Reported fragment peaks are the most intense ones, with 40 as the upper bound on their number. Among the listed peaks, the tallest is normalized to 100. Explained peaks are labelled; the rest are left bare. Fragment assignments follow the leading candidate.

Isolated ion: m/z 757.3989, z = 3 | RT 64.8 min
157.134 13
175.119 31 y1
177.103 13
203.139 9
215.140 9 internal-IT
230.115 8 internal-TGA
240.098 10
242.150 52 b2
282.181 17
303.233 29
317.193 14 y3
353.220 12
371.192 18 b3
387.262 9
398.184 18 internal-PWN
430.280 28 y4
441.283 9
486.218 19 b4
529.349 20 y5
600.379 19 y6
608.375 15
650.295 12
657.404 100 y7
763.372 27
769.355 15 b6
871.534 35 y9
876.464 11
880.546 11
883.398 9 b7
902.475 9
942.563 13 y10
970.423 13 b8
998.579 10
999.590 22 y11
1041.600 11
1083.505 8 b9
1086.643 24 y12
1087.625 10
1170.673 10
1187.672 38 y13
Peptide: GK[Propionyl]EDPWNSITSGALTGAVLAAR (probable)
Elemental formula: C99H160N28O33; Error: +2.0 ppm; Share of listed intensity explained: 68%; Backbone bonds with an ion: 17 of 21; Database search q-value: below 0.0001; Taxon: Homo sapiens; Observed mass: 2269.175 Da; Order not fixed by the main ion series: G1-K2, P5-W6, L14-T15

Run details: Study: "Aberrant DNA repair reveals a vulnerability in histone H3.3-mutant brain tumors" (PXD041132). Origin (species): Homo sapiens. Recorded for this sample: strain: U2OS; material: cells (histone gel bands from total extract). Proteins were subjected to digestion with trypsin. Data were collected with HCD fragmentation on Q Exactive HF.